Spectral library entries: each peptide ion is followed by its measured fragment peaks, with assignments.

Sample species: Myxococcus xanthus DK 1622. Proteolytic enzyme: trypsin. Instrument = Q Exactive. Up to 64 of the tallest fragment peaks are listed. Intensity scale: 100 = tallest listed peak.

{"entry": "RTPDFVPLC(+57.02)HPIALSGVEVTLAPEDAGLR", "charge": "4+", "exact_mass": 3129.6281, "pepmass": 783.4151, "mass_to_charge": [215.139, 229.119, 258.109, 263.141, 294.145, 312.156, 329.146, 352.188, 379.196, 414.715, 416.262, 459.271, 470.235, 530.307, 531.293, 612.304, 643.395, 660.333, 666.054, 702.705, 703.879, 716.374, 725.383, 730.720, 739.383, 752.895, 753.395, 757.384, 767.431, 775.420, 778.419, 799.474, 809.432, 828.421, 843.940, 844.442, 852.950, 872.454, 875.964, 881.458, 916.993, 922.493, 926.495, 930.995, 940.013, 941.507, 960.514, 972.522, 981.522, 995.517, 1042.552, 1045.045, 1045.560, 1051.543, 1053.565, 1086.565, 1095.566, 1103.093, 1117.535, 1122.575, 1123.589, 1141.608, 1223.596, 1274.653], "ab": [5, 4, 1, 3, 11, 5, 2, 4, 21, 3, 16, 7, 6, 10, 10, 5, 7, 4, 5, 2, 2, 12, 2, 5, 4, 10, 11, 100, 2, 1, 3, 5, 10, 48, 4, 5, 5, 10, 2, 28, 6, 2, 3, 27, 2, 17, 1, 2, 2, 42, 10, 6, 8, 1, 1, 22, 4, 2, 3, 3, 4, 2, 7, 2], "ion": ["internal-TL", "internal-VE", "", "", "", "", "", "", "y7(2+)", "y8(2+)", "y4", "", "b4", "", "y5", "b10(2+)", "", "y6", "", "", "", "b6", "", "b20(3+)", "y7-H2O", "b13(2+)", "b13(2+)+i", "y7", "", "", "", "", "b14(2+)", "y8", "b15-H2O(2+)", "b15-NH3(2+)", "b15(2+)", "b16-H2O(2+)", "", "b16(2+)", "", "", "", "b17(2+)", "", "y9", "", "", "", "b18(2+)", "y10", "b19(2+)", "", "", "", "b20-H2O(2+)", "b20(2+)", "", "", "", "", "", "b10", ""]}
Certainty: 99%

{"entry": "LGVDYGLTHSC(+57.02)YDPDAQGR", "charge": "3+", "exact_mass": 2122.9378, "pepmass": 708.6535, "mass_to_charge": [147.113, 157.097, 159.092, 171.113, 175.119, 184.072, 185.165, 187.108, 212.067, 215.101, 225.160, 229.093, 232.141, 239.114, 243.134, 249.160, 251.102, 270.181, 272.125, 279.098, 322.160, 336.119, 342.178, 385.207, 431.236, 449.203, 484.168, 531.287, 546.265, 590.284, 630.290, 643.316, 653.267, 659.315, 663.219, 703.378, 703.789, 741.396, 758.340, 760.336, 764.269, 779.398, 788.844, 805.389, 816.456, 870.375, 891.460, 918.884, 919.378, 921.406, 927.890, 934.371, 977.421, 1005.934, 1030.550, 1081.435, 1097.433, 1118.438, 1168.471, 1170.459, 1212.464, 1305.524, 1368.555, 1406.572], "ab": [5, 4, 7, 25, 8, 4, 4, 4, 4, 5, 5, 13, 5, 7, 6, 6, 5, 7, 9, 4, 8, 6, 4, 11, 39, 4, 4, 4, 6, 5, 4, 100, 17, 4, 6, 8, 11, 5, 10, 4, 4, 8, 20, 12, 9, 22, 5, 4, 6, 9, 24, 10, 6, 21, 4, 13, 9, 5, 32, 4, 9, 12, 6, 7], "ion": ["", "internal-GV", "", "b2", "y1", "", "", "internal-VD-CO", "", "internal-VD", "", "", "y2", "internal-TH", "", "", "internal-DY-CO", "b3", "internal-GVD", "internal-DY", "y6(2+)", "internal-DYG", "", "b4", "y4", "internal-DYGL", "", "", "y5", "", "", "y6", "y11(2+)", "", "", "", "y12(2+)", "", "y7", "y13(2+)", "", "", "y14(2+)", "", "", "y15(2+)", "", "y16-H2O(2+)", "y16-NH3(2+)", "y8", "y16(2+)", "", "y17(2+)", "y18(2+)", "", "y9", "", "", "y10", "", "", "y11", "", "y12"]}
Certainty: 99%

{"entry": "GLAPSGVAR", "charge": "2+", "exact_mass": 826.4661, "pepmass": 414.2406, "mass_to_charge": [60.045, 66.766, 66.770, 66.773, 70.066, 72.082, 74.061, 84.045, 84.082, 86.097, 90.055, 101.072, 110.072, 112.087, 115.087, 116.071, 120.081, 129.103, 130.087, 136.075, 141.102, 143.082, 143.118, 147.113, 148.061, 155.082, 157.097, 158.093, 159.076, 169.097, 169.134, 171.113, 173.129, 175.119, 183.113, 185.091, 185.165, 197.129, 199.108, 228.134, 229.130, 242.150, 246.155, 265.158, 268.164, 293.669, 329.187, 341.182, 345.224, 402.246, 405.235, 412.219, 471.265, 489.278, 499.267, 501.305, 529.312, 554.276, 568.320, 569.305, 586.331, 657.369, 686.402, 728.405], "ab": [2, 2, 13, 5, 85, 32, 5, 4, 5, 50, 2, 2, 6, 2, 9, 1, 2, 13, 2, 4, 11, 4, 85, 2, 1, 2, 14, 2, 2, 9, 1, 100, 2, 16, 2, 9, 1, 7, 2, 8, 1, 12, 5, 6, 2, 94, 5, 1, 2, 20, 2, 2, 2, 53, 2, 2, 11, 2, 2, 2, 80, 18, 2, 4], "ion": ["imm. S", "", "", "", "imm. P", "imm. V", "", "", "", "imm. L/I", "", "", "", "imm. R-NH3", "", "", "", "internal-GV-CO", "", "", "internal-AP-CO", "", "a2", "", "", "", "internal-GV", "y1-NH3", "", "internal-AP", "", "b2", "", "y1", "", "internal-PS", "", "", "", "internal-GVA", "y2-NH3", "b3", "y2", "", "", "y6(2+)", "y7(2+)", "internal-PSGV", "y3", "y4", "p-H2O(2+)", "internal-PSGVA", "y5-H2O", "y5", "", "", "", "", "y6-H2O", "y6-NH3", "y6", "y7", "", ""]}
Certainty: 99%